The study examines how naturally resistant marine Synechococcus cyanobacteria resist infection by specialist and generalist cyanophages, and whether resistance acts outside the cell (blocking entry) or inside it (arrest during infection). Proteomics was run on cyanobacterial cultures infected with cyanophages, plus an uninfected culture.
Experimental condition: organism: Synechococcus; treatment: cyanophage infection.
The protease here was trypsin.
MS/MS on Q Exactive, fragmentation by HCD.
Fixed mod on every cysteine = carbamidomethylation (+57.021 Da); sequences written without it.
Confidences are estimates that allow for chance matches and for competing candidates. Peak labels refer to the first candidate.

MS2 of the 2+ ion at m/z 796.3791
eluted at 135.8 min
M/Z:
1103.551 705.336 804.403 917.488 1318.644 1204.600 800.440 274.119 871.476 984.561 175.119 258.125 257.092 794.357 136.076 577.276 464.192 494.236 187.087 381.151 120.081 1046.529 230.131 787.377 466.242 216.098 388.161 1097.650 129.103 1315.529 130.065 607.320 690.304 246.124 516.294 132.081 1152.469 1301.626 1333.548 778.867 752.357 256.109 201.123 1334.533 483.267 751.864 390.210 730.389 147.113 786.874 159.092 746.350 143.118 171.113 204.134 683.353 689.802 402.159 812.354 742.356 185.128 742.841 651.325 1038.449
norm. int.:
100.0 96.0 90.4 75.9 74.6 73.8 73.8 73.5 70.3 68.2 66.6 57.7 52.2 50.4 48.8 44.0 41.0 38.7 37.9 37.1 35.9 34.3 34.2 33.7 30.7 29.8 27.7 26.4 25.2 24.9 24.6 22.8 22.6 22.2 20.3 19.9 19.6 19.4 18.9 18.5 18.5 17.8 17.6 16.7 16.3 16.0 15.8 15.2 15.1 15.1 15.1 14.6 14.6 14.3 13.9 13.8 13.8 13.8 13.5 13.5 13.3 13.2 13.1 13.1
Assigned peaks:
m/z 175.119: y1+
m/z 464.192: y3+
m/z 577.276: y4+
m/z 705.336: y5+
m/z 804.403: y6+
m/z 917.488: y7+
m/z 1046.529: y8+
m/z 1103.551: y9+
m/z 1204.600: y10+
m/z 1318.644: y11+
m/z 274.119: b2+
m/z 388.161: b3+
m/z 1301.626: y11-NH3+
m/z 751.864: y12-H2O++
m/z 256.109: b2-H2O+
m/z 246.124: a2+
m/z 787.377: precursor-H2O++
m/z 216.098: int. NT
m/z 402.159: int. NTGE
m/z 159.092: imm W
Candidate: AW[Oxidation]NTGELVQLCER [fair]